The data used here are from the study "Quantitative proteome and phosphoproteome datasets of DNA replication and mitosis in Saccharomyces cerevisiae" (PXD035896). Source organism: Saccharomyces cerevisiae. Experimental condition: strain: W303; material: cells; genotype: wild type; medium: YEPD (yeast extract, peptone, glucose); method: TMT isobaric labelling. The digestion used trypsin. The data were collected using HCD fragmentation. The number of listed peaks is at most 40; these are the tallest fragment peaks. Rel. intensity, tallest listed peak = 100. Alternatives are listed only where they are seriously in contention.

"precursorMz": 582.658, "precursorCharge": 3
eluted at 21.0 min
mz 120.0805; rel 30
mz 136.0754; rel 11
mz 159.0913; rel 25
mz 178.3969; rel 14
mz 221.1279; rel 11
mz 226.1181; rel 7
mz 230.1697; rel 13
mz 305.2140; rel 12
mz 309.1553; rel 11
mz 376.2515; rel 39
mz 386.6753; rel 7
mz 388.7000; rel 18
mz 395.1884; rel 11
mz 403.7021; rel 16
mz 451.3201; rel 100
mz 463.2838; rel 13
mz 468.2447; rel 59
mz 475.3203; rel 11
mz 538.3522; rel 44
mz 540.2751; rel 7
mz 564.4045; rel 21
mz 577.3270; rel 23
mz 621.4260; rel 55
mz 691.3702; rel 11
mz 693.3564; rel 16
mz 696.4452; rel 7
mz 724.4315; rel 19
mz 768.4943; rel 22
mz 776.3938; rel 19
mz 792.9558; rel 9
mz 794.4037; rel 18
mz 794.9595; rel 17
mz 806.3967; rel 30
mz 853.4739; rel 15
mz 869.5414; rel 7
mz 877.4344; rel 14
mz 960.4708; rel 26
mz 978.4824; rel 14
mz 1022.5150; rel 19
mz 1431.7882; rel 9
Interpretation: (+304.21)-ASNNDATFGIK(+304.21)
Confidence: high
Other contenders: none in contention
Formula: C64[13C]14H126N16[15N]4O24; Share of listed intensity explained: 50%; Bonds covered: 10 of 10; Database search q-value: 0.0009; Protein: Glucose-signaling factor 2 (GSF2, Q04697); Protein positions: 385-395; Measured neutral mass: 1744.952 Da
Explained peaks: imm F at 120.0805 | intact tag at 305.2140 | b1 at 376.2515 | y1 at 451.3201 | b2 at 463.2838 | y2 at 564.4045 | b3 at 577.3270 | y3 at 621.4260 | b4 at 691.3702 | y4 at 768.4943 | b5 at 806.3967 | y5 at 869.5414 | b6 at 877.4344 | b7-H2O at 960.4708 | b7 at 978.4824